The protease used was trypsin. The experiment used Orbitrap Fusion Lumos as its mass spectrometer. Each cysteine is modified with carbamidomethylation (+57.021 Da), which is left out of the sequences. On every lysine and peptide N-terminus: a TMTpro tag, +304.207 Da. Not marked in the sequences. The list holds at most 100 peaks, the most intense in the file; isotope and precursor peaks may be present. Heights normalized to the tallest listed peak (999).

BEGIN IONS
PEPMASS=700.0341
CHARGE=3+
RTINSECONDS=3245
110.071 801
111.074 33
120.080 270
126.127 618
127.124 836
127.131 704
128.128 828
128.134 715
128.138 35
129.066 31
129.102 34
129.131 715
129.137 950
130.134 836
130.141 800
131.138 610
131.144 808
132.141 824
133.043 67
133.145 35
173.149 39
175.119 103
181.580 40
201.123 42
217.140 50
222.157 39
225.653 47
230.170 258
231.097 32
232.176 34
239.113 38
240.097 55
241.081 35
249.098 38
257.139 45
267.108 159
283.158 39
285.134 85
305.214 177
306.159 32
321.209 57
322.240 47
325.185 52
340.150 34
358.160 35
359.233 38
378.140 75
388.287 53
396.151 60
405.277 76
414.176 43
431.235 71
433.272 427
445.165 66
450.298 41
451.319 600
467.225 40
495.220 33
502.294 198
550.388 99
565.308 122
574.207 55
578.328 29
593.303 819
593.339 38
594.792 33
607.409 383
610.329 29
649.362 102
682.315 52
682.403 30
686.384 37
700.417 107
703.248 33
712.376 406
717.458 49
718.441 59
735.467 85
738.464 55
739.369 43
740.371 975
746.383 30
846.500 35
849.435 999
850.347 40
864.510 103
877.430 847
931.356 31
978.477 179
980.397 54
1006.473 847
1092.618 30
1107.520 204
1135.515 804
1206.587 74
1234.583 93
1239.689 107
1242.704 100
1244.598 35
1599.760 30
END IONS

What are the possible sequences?
1. QCFHEEVEQGVK (confidence 99%)

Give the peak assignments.
y_1+ at 451.319; y_2+ at 550.388; y_3+ at 607.409; y_4+ at 735.467; y_5+ at 864.510; y_7+ at 1092.618; b_1+ at 433.272; b_2+ at 593.303; b_3+ at 740.371; b_4+ at 877.430; b_5+ at 1006.473; b_6+ at 1135.515; b_7+ at 1234.583; b_8++ at 682.315; y_4-H2O+ at 717.458; y_4-NH3+ at 718.441; y_5-H2O+ at 846.500; a_1+ at 405.277; a_2+ at 565.308; a_3+ at 712.376; a_4+ at 849.435; a_5+ at 978.477; a_6+ at 1107.520; a_7+ at 1206.587; int HE-CO at 239.113; int HE-H2O at 249.098; int FH-CO at 257.139; int HE at 267.108; int FH at 285.134; int EEV-H2O at 340.150; int EEV at 358.160; int HEE-H2O at 378.140; int HEE at 396.151; int FHE at 414.176; int CFH at 445.165; int HEEV at 495.220; int CFHE at 574.207; imm(H) at 110.071; imm(F) at 120.080; imm(C(cam)) at 133.043; whole tag at 305.214; tag reporter at 126.127; tag reporter at 127.124; tag reporter at 127.131; tag reporter at 128.128; tag reporter at 128.134; tag reporter at 128.138; tag reporter at 129.131; tag reporter at 129.137; tag reporter at 130.134; tag reporter at 130.141; tag reporter at 131.138; tag reporter at 131.144; tag reporter at 132.141; tag reporter at 133.145; imm(H) 13C at 111.074

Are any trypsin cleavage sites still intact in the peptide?
No missed sites.

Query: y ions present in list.
y1, y2, y3, y4, y5 and y7.